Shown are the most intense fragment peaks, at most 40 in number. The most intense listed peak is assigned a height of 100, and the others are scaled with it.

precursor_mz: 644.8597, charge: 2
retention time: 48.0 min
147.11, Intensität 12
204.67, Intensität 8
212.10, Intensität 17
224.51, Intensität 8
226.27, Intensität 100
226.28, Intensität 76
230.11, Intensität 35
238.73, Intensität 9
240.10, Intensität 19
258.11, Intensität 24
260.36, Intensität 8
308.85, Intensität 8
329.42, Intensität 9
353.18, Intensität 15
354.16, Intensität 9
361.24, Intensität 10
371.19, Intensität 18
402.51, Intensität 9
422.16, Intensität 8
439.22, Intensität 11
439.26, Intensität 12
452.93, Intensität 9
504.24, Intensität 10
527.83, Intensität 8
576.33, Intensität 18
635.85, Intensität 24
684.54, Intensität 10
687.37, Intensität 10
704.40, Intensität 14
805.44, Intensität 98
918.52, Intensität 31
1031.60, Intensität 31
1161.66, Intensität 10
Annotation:
147.11,y1 +K
361.24,y3 +TL
576.33,y5 +SQ
704.40,y6 +Q
805.44,y7 +T
918.52,y8 +I
1031.60,y9 +L
258.11,b2 +QE
371.19,b3 +L
687.37,y6-NH3
240.10,b2-H2O
353.18,b3-H2O
354.16,b3-NH3
230.11,a2
635.85,parent-H2O²⁺
Call: QELITQSQTLK [near certain, 99%]
Elemental formula: C55H97N15O20
Monoisotopic mass: 1287.7034 Da
Precursor mass error: +1.1 ppm
Bond coverage: 7 of 10
Observed mass: 1287.705 Da

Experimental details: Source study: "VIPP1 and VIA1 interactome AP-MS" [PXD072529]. Species in the dataset: Synechocystis sp. PCC 6803 and Chlamydomonas reinhardtii. The sample was digested using trypsin. Fragmentation method: HCD.